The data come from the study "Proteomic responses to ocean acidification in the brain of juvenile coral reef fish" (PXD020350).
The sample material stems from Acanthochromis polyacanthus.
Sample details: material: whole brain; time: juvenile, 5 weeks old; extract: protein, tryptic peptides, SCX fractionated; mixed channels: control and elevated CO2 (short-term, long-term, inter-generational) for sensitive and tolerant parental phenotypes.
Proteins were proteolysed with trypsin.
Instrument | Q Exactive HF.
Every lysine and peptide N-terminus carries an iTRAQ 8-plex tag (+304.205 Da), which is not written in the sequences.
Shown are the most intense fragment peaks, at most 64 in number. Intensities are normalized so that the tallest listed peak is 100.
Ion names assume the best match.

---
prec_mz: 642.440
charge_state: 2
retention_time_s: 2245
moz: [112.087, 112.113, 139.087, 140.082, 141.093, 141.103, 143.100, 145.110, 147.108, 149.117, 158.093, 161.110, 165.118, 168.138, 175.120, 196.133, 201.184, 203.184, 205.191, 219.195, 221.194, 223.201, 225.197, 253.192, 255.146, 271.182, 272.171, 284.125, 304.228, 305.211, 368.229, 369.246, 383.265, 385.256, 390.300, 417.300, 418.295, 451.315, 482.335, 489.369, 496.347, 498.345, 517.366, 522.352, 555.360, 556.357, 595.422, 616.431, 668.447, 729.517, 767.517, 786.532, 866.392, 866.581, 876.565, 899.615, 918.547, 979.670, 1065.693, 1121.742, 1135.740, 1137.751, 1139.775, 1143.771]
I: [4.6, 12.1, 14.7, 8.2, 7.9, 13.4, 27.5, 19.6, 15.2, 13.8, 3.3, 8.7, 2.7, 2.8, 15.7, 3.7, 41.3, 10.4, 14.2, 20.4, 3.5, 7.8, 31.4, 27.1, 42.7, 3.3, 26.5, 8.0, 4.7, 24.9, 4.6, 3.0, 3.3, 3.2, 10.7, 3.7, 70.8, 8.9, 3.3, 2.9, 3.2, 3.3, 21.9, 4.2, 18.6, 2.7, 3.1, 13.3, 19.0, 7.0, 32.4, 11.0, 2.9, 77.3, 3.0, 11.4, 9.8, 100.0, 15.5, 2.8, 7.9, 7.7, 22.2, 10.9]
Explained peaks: 175.12 is y1, 272.17 is y2, 385.26 is y3, 498.35 is y4, 555.36 is y5, 668.45 is y6, 767.52 is y7, 866.58 is y8, 418.30 is b1, 517.37 is b2, 616.43 is b3, 729.52 is b4, 786.53 is b5, 899.62 is b6, 158.09 is y1-NH3, 255.15 is y2-NH3, 368.23 is y3-NH3, 390.30 is a1, 489.37 is a2, 369.25 is int. VVLG, 383.27 is int. VLGL, 112.09 is imm(R-NH3), 305.21 is tag ion
Candidate sequences:
1. IVVLGLLPR | 99%
Formula: C54[13C]7H110N15[15N]O13 | Cleavages seen: 8 of 8 | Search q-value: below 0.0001 | Species: Acanthochromis polyacanthus | Order taken from the database: none